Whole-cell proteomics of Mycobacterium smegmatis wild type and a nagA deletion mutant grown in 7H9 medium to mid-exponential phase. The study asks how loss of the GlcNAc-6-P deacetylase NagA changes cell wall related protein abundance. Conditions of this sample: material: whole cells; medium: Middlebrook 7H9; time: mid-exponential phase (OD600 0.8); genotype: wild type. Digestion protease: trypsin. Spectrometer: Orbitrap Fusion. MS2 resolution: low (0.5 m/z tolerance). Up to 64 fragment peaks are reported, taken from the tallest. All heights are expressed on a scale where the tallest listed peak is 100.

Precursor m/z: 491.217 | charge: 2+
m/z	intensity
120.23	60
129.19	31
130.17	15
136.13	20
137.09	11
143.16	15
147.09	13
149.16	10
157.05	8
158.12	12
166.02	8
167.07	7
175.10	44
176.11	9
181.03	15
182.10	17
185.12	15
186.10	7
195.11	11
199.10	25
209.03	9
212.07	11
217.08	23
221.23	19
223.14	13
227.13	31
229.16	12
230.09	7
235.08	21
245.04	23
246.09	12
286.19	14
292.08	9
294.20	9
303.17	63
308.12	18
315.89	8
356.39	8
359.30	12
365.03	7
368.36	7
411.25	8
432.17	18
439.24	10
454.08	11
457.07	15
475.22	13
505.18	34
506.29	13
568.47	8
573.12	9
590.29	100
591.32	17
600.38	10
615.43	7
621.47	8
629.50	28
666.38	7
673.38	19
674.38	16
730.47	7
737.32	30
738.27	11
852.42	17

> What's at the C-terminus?
Arginine [R].

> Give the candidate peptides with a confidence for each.
EDFTGEGAR (prob. 99%)

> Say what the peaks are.
120.23 → F immonium
157.05 → y_1-H2O
158.12 → y_1-NH3
175.10 → y_1
217.08 → a_2
227.13 → b_2-H2O
229.16 → y_2-NH3
245.04 → b_2
286.19 → y_3-NH3
303.17 → y_3
432.17 → y_4
475.22 → b_4-H2O
590.29 → y_6
591.32 → y_6 iso1
737.32 → y_7
738.27 → y_7 iso1
852.42 → y_8